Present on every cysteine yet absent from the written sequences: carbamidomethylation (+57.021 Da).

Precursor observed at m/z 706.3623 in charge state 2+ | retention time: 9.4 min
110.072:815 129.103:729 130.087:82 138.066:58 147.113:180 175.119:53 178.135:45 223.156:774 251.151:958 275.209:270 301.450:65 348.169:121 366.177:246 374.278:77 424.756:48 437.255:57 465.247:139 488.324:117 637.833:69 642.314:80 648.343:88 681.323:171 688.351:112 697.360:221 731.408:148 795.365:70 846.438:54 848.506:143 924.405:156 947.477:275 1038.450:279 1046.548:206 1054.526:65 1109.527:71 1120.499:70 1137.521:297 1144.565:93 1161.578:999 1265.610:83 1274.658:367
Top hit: HLDVTDNENVKK
P(correct): 0.99
Chemical formula: C59H98N18O22 | Matched intensity: 90% | Bond coverage: 11 of 11 | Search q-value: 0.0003 | Protein: Dehydrogenase/reductase SDR family member 9 (dhrs9, Q6PBR3) | Protein's organism: Danio rerio | Neutral mass: 1410.710 Da | Termini: one end was not made by the enzyme | Stretches of unproven order: none
Interpreted peaks:
imm H 110.072
y1-H2O 129.103
y1-NH3 130.087
y1 147.113
a2 223.156
b2 251.151
y2 275.209
b3-H2O 348.169
b3 366.177
y3 374.278
a4 437.255
b4 465.247
y4 488.324
y11++ 637.833
b6 681.323
precursor-H2O++ 697.360
y6 731.408
b7 795.365
y7 846.438
b8 924.405
y8 947.477
b9 1038.450
y9 1046.548
a10 1109.527
b10-NH3 1120.499
b10 1137.521
y10 1161.578
b11 1265.610
y11 1274.658

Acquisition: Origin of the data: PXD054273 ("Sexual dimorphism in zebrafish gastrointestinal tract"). The sample comes from Danio rerio. The proteins had been digested by trypsin. Instrument used: Q Exactive HF. Fragmentation used: HCD.